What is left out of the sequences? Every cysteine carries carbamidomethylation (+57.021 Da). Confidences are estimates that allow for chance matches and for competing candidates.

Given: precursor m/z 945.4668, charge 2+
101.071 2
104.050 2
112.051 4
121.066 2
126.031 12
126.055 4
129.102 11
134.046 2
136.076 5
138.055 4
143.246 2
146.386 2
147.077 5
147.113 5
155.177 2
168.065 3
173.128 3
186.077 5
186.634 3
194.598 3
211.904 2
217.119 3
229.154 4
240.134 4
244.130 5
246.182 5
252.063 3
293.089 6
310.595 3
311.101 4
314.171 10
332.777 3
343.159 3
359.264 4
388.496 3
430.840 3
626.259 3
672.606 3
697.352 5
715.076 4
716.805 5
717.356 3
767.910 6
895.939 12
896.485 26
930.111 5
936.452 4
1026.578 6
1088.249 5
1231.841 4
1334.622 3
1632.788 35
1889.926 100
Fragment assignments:
147.113,y(1)
246.182,y(2)
359.264,y(3)
1026.578,y(9)
1632.788,y(14)
697.352,b(6)
716.805,b(12)++
129.102,y(1)-H2O
229.154,y(2)-NH3
767.910,y(14)-H3PO4++
240.134,b(2)-H2O
1334.622,b(12)-H3PO4
717.356,b(13)-H3PO4++
896.485,p-H3PO4++
936.452,p-H2O++
1889.926,p
343.159,int(NLD)
Suggested sequence: KEPNLDS(+79.97)PNIEDVIVK
ID confidence: highly likely
Modifications: phosphorylation on S7
Elemental formula: C79H133N20O31P
Theoretical neutral mass: 1888.9183 Da
Error: +0.4 ppm
Explained intensity: 61%
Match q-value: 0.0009
Taxon: Exaiptasia diaphana
Precursor neutral mass: 1888.919 Da
Order taken from the database: K1-E2, P3-D6, P8-D12

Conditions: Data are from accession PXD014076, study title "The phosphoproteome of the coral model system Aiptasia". The sample was sourced from Exaiptasia diaphana. Experimental condition: material: whole anemones; extract: TiO2 phosphopeptide enrichment after high pH fractionation. Proteins were proteolysed with trypsin. Processing: isotope clusters collapsed and converted to charge 1; other peaks left as measured.